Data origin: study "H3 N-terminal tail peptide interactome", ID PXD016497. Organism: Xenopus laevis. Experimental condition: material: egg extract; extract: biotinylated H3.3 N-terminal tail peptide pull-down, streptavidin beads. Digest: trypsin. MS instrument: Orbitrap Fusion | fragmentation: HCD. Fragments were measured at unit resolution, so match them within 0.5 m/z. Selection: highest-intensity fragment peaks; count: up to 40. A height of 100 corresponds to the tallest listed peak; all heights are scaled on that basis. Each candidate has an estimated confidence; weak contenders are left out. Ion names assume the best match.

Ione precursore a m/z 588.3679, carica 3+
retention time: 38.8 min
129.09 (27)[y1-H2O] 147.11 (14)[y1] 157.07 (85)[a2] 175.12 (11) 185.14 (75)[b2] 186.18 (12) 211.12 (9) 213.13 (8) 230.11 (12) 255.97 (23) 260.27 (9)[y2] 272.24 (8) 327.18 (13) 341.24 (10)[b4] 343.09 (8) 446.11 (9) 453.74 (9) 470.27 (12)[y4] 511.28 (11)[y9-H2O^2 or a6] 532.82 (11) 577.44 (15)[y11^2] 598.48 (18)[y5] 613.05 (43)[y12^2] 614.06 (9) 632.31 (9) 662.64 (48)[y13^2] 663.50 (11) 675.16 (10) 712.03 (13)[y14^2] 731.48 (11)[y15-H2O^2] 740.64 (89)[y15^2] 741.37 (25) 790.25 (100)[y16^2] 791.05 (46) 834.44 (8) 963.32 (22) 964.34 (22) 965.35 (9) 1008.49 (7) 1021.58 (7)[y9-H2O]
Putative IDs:
#1 AIVGVVAGGGRIDKPILK, probability 0.99
Chemical formula: C80H143N23O21
Calculated monoisotopic mass: 1762.0829 Da
Explained intensity: 65%
Bond coverage: 10 of 17
Residues the ladder does not order: A1-I2, G8-D13, P15-I16